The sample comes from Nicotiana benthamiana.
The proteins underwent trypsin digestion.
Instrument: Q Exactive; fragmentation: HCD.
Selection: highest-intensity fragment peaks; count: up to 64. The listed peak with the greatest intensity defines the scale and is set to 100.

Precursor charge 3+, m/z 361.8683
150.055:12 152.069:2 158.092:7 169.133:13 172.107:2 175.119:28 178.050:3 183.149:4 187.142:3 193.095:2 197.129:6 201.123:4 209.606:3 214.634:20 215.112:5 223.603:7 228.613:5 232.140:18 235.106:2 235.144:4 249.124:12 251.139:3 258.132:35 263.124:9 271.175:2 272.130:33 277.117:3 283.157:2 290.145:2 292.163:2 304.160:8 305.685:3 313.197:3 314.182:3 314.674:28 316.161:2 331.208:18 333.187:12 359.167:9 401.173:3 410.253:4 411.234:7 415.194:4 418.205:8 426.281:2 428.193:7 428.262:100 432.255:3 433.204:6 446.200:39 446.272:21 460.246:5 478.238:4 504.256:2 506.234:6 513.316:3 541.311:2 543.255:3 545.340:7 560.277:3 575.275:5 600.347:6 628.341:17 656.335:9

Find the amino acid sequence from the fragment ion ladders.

From precursor m/z 361.8683 and charge 3+, the neutral mass comes to 1082.583 Da.

y series, read from the C-terminus, starting from water plus a proton (19.018):
y1 175.119: +156.101 = R
y2 232.140: +57.021 = G
y3 331.208: +99.068 = V
y4 428.262: +97.054 = P
MH+ minus the last y ion: 655.33 = a gap of unknown composition

b ions: N-terminus first, starting mass one proton (1.007):
b? 359.167: +358.160 = a gap of unknown composition
b? 446.200: +87.033 = S
b? 543.255: +97.055 = P
b? 656.335: +113.080 = L/I

The steps fix (358.160 Da)SPLPVGR, where a mass stands for residues that they leave open. Each L may be isoleucine.

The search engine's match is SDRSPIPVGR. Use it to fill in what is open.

Gap 358.160 -> SDR (358.160)
Total: 1082.583 Da calculated, 1082.583 Da from the precursor.

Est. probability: 99%
Peak labels: y1-NH3 (158.092), int PV-CO (169.133), y1 (175.119), int PV (197.129), y4++ (214.634), y2-NH3 (215.112), b4++ (223.603), y2 (232.140), b5-H2O++ (263.124), y5++ (271.175), b5++ (272.130), y3-H2O (313.197), y3-NH3 (314.182), y3 (331.208), b3 (359.167), y4-H2O (410.253), y4-NH3 (411.234), a4 (418.205), b4-H2O (428.193), y4 (428.262), b4 (446.200), b5 (543.255), a6 (628.341), b6 (656.335)